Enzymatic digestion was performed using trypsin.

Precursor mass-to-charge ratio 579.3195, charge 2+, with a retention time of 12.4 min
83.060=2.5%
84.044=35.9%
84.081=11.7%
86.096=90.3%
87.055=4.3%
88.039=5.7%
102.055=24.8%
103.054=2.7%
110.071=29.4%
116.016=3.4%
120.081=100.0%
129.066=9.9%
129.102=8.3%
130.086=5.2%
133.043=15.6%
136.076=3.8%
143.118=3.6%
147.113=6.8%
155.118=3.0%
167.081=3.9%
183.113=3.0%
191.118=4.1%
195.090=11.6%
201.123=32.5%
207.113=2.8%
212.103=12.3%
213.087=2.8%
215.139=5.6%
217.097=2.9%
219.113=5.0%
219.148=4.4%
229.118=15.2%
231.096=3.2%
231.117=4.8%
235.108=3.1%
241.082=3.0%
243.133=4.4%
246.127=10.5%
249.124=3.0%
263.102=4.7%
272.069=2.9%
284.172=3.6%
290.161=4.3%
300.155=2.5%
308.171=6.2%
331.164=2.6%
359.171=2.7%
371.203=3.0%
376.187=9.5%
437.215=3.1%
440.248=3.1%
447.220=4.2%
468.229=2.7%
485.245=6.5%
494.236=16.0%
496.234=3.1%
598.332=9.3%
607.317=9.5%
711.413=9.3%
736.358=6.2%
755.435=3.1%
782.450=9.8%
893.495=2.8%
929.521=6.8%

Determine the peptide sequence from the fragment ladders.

Precursor at m/z 579.3195 and 2+, hence neutral mass 1156.624 Da.

With water plus a proton (19.018) as the starting point, the y ladder from the C-terminus reads:
y1 147.113: +128.095 = K
y2 284.172: +137.059 = H
y3 371.203: +87.031 = S
y4 485.245: +114.042 = N
y5 598.332: +113.087 = L/I
y6 711.413: +113.081 = L/I
y7 782.450: +71.037 = A
y8 929.521: +147.071 = F
Subtracting the last y ion from MH+: 228.11 = a mass that would fit D + L/I, or E + V, or M + P

b series, read from the N-terminus, starting from a proton (1.007):
b2 229.118: +228.111 = a mass that would fit D + L/I, or E + V, or M + P
b3 376.187: +147.069 = F
b4 447.220: +71.033 = A

Reading, N- to C-terminus: <gap 228.111>FALLNSHK (unresolved stretches are given as masses). Read L as L or I.

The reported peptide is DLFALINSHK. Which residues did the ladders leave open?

Gap 228.111 -> DL (228.111)
Peptide mass: 1156.624 Da (calculated).

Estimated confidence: high, 99%
Matched peaks:
147.113: y1
284.172: y2
371.203: y3
485.245: y4
598.332: y5
711.413: y6
782.450: y7
929.521: y8
229.118: b2
376.187: b3
447.220: b4
129.102: y1-H2O
130.086: y1-NH3
88.039: a1
201.123: a2
191.118: int(FA-CO)
219.113: int(FA)
84.081: imm K-NH3
86.096: imm L/I
87.055: imm N
110.071: imm H
120.081: imm F